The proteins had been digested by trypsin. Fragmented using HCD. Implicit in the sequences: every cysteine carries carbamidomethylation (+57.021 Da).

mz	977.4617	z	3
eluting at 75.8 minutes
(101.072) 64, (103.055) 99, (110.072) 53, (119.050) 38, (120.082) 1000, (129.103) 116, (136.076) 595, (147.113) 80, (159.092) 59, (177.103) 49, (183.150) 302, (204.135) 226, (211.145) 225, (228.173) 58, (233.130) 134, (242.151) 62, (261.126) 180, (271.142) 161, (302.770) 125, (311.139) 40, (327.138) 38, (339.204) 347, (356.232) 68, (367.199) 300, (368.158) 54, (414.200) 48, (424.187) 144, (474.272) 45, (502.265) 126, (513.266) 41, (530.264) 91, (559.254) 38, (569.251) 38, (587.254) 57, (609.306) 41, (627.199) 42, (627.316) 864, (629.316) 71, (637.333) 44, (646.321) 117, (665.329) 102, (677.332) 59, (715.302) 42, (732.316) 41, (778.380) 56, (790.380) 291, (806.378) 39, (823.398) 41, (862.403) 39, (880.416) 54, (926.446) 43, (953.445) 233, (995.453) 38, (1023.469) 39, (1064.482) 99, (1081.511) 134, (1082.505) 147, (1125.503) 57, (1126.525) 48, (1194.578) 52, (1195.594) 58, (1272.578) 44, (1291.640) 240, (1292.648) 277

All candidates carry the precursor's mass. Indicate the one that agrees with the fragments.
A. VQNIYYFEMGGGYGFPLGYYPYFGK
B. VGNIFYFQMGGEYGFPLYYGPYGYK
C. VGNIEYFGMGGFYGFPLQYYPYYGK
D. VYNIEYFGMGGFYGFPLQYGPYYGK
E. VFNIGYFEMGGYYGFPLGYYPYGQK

Best fit: C
Match counts for b and y ions: 2 for A, 5 for B, 17 for C, 5 for D and 2 for E.

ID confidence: confident, 99%
Peak labels: 101.072 Q immonium | 120.082 F immonium | 129.103 a(2) | 136.076 Y immonium | 147.113 y(1) | 183.150 int PL-CO | 204.135 y(2) | 211.145 int PL | 233.130 int YP-CO | 242.151 int LQ | 261.126 int YP | 271.142 b(3) | 311.139 int YF | 339.204 int PLQ | 367.199 y(3) | 414.200 int GNIE | 424.187 int YYP | 502.265 int PLQY | 513.266 b(5) | 530.264 y(4) | 587.254 int YYPY | 627.316 y(5) | 646.321 y(10)++ | 665.329 int PLQYY | 790.380 y(6) | 806.378 b(7)-NH3 | 823.398 b(7) | 862.403 b(8)-H2O | 880.416 b(8) | 953.445 y(7) | 1064.482 y(8)-NH3 | 1081.511 y(8) | 1082.505 y(8) isotope | 1125.503 b(11) | 1194.578 y(9) | 1272.578 b(12) | 1291.640 y(10) | 1292.648 y(10) isotope